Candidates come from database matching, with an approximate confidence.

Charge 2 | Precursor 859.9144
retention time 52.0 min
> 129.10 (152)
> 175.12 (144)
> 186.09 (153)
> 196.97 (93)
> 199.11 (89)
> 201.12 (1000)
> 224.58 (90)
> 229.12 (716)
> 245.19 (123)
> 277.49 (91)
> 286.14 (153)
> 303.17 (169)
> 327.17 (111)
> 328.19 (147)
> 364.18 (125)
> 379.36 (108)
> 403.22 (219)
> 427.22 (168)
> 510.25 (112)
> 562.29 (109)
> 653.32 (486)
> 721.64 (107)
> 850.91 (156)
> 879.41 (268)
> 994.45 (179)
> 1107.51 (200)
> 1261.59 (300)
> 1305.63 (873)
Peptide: DIGQPTLDSETASAASR [99%]
Precursor error: +1.4 ppm
Cleavages seen: 6 of 16
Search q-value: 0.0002
Measured neutral mass: 1717.814 Da
Order not fixed by the main ion series: D1-I2, P5-L7, D8-T11, A12-S16
Matched peaks: 175.12 y1 | 562.29 y6 | 994.45 y10 | 1305.63 y13 | 653.32 y13^2 | 229.12 b2 | 286.14 b3 | 201.12 a2 | 850.91 precursor-18^2 | 186.09 int GQ | 199.11 int PT | 327.17 int QPT | 427.22 int PTLD

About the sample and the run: Source species: Marchantia polymorpha. The protease used was trypsin. Instrument and fragmentation method: Q Exactive, HCD.